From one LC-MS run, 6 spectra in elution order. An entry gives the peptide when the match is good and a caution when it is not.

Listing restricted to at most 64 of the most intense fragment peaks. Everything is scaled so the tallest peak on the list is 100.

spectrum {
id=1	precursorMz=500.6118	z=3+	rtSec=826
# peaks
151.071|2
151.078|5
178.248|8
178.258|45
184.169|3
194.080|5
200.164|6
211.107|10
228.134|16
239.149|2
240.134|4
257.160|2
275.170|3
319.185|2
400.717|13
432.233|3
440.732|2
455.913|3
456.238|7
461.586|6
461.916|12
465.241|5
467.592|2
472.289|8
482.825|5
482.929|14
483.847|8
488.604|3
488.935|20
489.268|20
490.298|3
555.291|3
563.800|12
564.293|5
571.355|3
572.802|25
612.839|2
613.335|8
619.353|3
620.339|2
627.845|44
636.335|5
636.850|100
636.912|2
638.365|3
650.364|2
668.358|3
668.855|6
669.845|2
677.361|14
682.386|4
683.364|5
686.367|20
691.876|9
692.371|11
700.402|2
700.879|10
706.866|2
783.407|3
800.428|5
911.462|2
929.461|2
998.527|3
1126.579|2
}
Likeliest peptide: VQKSKEYFSKQK (prob. 0.99)
Precursor mass error: -0.5 ppm
Peak annotations:
- 211.107: b2-NH3
- 228.134: b2
- 257.160: y2-H2O
- 275.170: y2
- 319.185: y5^2
- 400.717: y6^2
- 432.233: b7^2
- 456.238: y7-H2O^2
- 465.241: y7^2
- 467.592: y11^3
- 472.289: y4-H2O
- 490.298: y4
- 563.800: y9-H2O^2
- 564.293: y9-NH3^2
- 571.355: b5
- 572.802: y9^2
- 613.335: b10^2
- 619.353: y5-H2O
- 620.339: y5-NH3
- 627.845: y10-H2O^2
- 636.850: y10^2
- 668.358: b11-H2O^2
- 668.855: b11-NH3^2
- 677.361: b11^2
- 682.386: b6-H2O
- 683.364: b6-NH3
- 691.876: y11-H2O^2
- 692.371: y11-NH3^2
- 700.402: b6
- 700.879: y11^2
- 783.407: y6-NH3
- 800.428: y6
- 911.462: y7-H2O
- 1126.579: y9-H2O

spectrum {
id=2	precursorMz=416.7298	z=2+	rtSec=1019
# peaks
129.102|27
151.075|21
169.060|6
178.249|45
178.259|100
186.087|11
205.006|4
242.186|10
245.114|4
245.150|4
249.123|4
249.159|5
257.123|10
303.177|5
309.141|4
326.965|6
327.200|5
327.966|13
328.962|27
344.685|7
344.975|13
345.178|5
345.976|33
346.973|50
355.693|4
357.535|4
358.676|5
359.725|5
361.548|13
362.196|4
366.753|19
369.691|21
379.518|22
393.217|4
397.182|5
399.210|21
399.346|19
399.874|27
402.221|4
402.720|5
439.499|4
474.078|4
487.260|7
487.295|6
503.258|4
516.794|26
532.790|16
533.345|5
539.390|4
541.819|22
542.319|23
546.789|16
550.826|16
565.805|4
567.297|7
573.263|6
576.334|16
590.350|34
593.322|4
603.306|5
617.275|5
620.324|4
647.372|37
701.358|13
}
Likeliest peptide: GQASASAKI (prob. 0.65); else GQANTTLK (prob. 0.25)
Peak annotations (best match):
- 169.060: b2-NH3
- 186.087: b2
- 242.186: y2-H2O
- 257.123: b3
- 397.182: b5-H2O
- 573.263: b7
- 576.334: y6
- 647.372: y7
- 701.358: b8

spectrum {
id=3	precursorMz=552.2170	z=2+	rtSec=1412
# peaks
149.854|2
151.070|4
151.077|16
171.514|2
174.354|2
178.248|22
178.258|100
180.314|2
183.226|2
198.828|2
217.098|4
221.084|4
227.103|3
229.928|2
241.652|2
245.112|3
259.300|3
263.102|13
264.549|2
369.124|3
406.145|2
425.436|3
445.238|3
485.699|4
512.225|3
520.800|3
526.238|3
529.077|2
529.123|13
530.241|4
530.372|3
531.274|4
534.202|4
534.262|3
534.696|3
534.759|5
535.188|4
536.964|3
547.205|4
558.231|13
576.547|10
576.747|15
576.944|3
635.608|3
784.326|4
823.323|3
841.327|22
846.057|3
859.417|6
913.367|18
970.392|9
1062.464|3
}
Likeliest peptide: FDSAHPEEGD (prob. 0.99)
Precursor mass error: -0.8 ppm
Peak annotations:
- 263.102: b2
- 485.699: b9^2
- 558.231: b5
- 784.326: b7
- 823.323: y8-H2O
- 841.327: y8
- 913.367: b8
- 970.392: b9

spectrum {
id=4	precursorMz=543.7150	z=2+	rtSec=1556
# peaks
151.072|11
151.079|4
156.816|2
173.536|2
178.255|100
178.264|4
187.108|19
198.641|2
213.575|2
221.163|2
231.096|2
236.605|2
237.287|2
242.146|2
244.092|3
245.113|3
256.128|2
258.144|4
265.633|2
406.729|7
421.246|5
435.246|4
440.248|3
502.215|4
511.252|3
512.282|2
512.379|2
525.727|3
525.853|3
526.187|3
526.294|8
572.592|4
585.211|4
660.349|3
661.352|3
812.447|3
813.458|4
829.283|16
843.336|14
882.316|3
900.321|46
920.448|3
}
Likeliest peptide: GGEPEDDEAPA (prob. 0.90)
Precursor mass error: +0.5 ppm
Peak annotations:
- 187.108: y2
- 244.092: b3
- 258.144: y3
- 502.215: y5
- 585.211: b6
- 829.283: b8
- 843.336: y8
- 882.316: b9-H2O
- 900.321: b9

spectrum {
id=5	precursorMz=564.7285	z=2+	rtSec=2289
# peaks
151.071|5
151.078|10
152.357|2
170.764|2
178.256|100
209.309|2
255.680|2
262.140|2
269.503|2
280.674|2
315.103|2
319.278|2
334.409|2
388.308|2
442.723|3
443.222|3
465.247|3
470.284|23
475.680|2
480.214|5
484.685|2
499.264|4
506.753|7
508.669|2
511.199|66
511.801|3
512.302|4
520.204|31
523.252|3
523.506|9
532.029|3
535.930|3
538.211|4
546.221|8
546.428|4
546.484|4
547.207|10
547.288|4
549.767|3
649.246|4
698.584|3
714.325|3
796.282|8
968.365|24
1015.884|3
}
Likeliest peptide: DFEQEM[+15.9949]ATAA (prob. 0.99)
Precursor mass error: -1.5 ppm
Peak annotations:
- 262.140: y3
- 480.214: y5
- 520.204: b4
- 649.246: b5
- 796.282: b6
- 968.365: b8

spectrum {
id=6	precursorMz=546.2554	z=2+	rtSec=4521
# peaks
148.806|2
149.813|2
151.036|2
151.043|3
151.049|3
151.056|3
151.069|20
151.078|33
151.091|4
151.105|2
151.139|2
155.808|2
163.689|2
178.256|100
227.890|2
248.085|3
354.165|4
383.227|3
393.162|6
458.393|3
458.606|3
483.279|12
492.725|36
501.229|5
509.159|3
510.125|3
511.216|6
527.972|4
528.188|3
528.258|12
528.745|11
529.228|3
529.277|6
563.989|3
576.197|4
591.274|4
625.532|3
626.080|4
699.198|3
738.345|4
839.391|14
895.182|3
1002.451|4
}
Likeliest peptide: SLFENFTYA (prob. 0.90)
Precursor mass error: -0.8 ppm
Peak annotations:
- 354.165: y3
- 501.229: y4
- 591.274: b5
- 738.345: b6
- 839.391: b7
- 1002.451: b8

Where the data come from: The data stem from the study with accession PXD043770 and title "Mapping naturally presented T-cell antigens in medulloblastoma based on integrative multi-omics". Species: Homo sapiens. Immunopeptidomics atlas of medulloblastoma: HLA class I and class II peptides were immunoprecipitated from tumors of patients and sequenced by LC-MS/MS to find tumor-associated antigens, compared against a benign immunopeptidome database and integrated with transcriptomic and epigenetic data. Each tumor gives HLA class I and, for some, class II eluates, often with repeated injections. Tissue lysed in CHAPS buffer; HLA-I (W6/32) and HLA-II (Tü39/L243) immunoaffinity purification, TFA elution, ultrafiltration; some ZipTip C18 desalted, others direct injection; label-free DDA on Orbitrap Fusion Lumos. Conditions of this sample: material: brain tumor tissue; clinical group: medulloblastoma; extract: HLA class I immunoprecipitation (W6/32). Digestion enzyme: none used. Run on Orbitrap Fusion Lumos, fragmented with CID.